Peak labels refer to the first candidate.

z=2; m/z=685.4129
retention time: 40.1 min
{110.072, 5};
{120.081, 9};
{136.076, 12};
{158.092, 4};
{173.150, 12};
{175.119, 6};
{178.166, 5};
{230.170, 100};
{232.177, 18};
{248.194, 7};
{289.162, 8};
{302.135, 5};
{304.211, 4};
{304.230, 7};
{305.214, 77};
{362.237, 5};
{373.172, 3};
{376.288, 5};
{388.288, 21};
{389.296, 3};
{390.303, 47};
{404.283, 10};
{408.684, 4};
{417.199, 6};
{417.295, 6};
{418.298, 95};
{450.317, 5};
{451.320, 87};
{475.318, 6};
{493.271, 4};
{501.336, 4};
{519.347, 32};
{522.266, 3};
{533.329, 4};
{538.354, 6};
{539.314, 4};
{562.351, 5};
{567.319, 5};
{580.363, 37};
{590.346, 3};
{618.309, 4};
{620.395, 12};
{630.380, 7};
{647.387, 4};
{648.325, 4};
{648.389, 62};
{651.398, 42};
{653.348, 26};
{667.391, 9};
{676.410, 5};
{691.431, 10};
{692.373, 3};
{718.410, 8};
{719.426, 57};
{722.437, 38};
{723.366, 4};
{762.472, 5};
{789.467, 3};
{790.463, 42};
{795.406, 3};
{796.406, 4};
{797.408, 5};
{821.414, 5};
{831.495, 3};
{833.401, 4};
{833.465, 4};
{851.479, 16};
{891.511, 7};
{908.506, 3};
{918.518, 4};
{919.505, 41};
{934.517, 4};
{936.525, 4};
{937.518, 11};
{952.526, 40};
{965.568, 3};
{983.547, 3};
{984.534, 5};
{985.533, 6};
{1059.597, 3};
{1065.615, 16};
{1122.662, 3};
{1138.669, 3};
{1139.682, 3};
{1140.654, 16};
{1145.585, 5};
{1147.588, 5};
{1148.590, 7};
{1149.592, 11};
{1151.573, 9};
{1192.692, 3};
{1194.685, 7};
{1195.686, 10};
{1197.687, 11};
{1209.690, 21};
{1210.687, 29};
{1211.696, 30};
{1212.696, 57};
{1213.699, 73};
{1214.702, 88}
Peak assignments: 451.320 -> y1+ +K[TMTpro] | 580.363 -> y2+ +E | 651.398 -> y3+ +A | 722.437 -> y4+ +A | 851.479 -> y5+ +E | 952.526 -> y6+ +T | 418.298 -> b1+ +[TMTpro]-L | 519.347 -> b2+ +T | 648.389 -> b3+ +E | 719.426 -> b4+ +A | 790.463 -> b5+ +A | 919.505 -> b6+ +E | 562.351 -> y2-H2O+ | 833.465 -> y5-H2O+ | 934.517 -> y6-H2O+ | 501.336 -> b2-H2O+ | 630.380 -> b3-H2O+ | 390.303 -> a1+ | 620.395 -> a3+ | 691.431 -> a4+ | 762.472 -> a5+ | 891.511 -> a6+ | 676.410 -> parent-H2O++ | 302.135 -> internal TEA | 373.172 -> internal TEAA | 305.214 -> intact tag
Best hit: [TMTpro]-LTEAAEK[TMTpro]
Match confidence: 0.99
Modified residues: a TMTpro tag on the N-terminus and a TMTpro tag on K7; Calculated monoisotopic mass: 1368.8110 Da; Intensity explained: 48%; Cleavages seen: 6 of 6

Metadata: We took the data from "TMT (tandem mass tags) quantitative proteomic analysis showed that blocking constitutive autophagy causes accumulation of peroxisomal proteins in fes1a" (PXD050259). Sample source (organism): Arabidopsis thaliana. Experimental condition: material: seedlings; medium: MS solid medium. Digestion was done with trypsin. MS2 spectra: HCD, acquired on Q Exactive HF.